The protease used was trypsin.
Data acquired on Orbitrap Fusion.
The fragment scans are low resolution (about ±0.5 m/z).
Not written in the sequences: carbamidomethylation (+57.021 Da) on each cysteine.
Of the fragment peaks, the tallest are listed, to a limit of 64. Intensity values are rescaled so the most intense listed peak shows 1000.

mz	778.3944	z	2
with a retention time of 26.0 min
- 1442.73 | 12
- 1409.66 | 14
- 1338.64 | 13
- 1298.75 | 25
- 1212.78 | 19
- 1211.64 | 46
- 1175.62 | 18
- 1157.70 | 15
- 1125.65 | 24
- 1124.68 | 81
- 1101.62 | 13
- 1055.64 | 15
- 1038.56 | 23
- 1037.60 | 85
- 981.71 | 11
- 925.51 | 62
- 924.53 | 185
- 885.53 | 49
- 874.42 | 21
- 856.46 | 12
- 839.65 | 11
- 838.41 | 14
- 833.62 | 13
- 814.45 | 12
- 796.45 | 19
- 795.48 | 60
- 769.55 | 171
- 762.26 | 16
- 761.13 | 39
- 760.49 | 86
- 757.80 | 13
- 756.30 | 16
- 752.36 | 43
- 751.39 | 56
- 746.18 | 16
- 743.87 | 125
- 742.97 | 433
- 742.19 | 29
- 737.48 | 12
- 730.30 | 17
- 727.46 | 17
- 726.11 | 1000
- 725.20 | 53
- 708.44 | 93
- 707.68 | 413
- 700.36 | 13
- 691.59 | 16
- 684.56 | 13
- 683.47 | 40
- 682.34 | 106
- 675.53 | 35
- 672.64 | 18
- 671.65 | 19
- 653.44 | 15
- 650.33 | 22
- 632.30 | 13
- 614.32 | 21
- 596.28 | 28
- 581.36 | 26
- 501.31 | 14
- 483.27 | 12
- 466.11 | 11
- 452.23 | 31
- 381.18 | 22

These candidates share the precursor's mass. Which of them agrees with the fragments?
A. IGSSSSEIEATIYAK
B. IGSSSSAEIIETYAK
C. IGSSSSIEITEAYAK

Option C, IGSSSSIEITEAYAK. Per candidate, the matched b and y ions number 12 for A, 11 for B and 18 for C.

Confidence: almost certain
Fragment ions: 381.18 (y3), 452.23 (y4), 581.36 (y5), 614.32 (b7-H2O), 650.33 (y12++), 682.34 (y6), 683.47 (y6 isotope), 769.55 (parent-H2O++), 795.48 (y7), 796.45 (y7 isotope), 874.42 (b9), 924.53 (y8), 925.51 (y8 isotope), 1037.60 (y9), 1038.56 (y9 isotope), 1124.68 (y10), 1125.65 (y10 isotope), 1175.62 (b12), 1211.64 (y11), 1212.78 (y11 isotope), 1298.75 (y12)